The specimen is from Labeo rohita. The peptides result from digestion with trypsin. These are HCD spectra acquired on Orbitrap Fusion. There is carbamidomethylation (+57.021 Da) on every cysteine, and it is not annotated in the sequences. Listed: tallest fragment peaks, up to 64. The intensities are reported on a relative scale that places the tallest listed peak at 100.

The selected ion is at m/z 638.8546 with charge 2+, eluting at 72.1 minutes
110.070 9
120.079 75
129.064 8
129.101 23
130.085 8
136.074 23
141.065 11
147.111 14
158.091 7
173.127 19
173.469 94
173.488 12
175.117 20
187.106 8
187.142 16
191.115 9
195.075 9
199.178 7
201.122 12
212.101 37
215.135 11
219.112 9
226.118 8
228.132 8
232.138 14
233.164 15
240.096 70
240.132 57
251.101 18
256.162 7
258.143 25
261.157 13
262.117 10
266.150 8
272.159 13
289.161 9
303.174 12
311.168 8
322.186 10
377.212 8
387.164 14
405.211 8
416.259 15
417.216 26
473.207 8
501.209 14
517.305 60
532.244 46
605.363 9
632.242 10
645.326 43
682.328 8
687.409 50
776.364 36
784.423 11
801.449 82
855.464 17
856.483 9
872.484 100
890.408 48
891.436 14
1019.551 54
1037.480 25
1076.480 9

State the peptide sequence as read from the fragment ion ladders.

The neutral mass calculated from the precursor m/z 638.8546 and charge 2+ is 1275.695 Da.

y ions, from the C-terminus, starting at water plus a proton (19.018):
y1 175.117: +156.099 = R
y2 232.138: +57.021 = G
y3 303.174: +71.036 = A
y4 416.259: +113.085 = L/I
y5 517.305: +101.046 = T
y7 687.409: +170.104 = a gap that fits A + V, or G + L/I (order open)
y8 801.449: +114.040 = N
y9 872.484: +71.035 = A
y10 1019.551: +147.067 = F
Last y ion to whole peptide (MH+): 257.15 = a gap that fits E + K, or R + T (order open)

Starting from a proton (1.007), the b series reads from the N-terminus:
b ion 258.143: +257.136 = a gap that fits A + W, or E + K, or R + T (order open)
b ion 405.211: +147.068 = F

From these steps alone: <gap 257.136>FAN<gap 170.104>TLAGR. Read L as L or I.

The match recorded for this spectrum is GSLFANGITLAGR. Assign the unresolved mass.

257.136 Da is GSL, whose residues add up to 257.138.
170.104 Da is GI, whose residues add up to 170.106.
The whole peptide comes to 1275.694 Da, against 1275.695 measured.

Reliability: very strong, 99%
Fragment annotation:
mz,ion
872.484,y9
801.449,y8
120.079,immonium F
517.305,y5
240.132,b3-18
1019.551,y10
687.409,y7
258.143,b3
175.117,y1
173.127,int SL-28
855.464,y9-17
187.142,int IT-28
233.164,int LF-28
416.259,y4
232.138,y2
272.159,int GIT
261.157,int LF
303.174,y3
201.122,int SL
784.423,y8-17
215.135,int IT
219.112,int FA
191.115,int FA-28
377.212,a4
129.064,int AG
405.211,b4
158.091,y1-17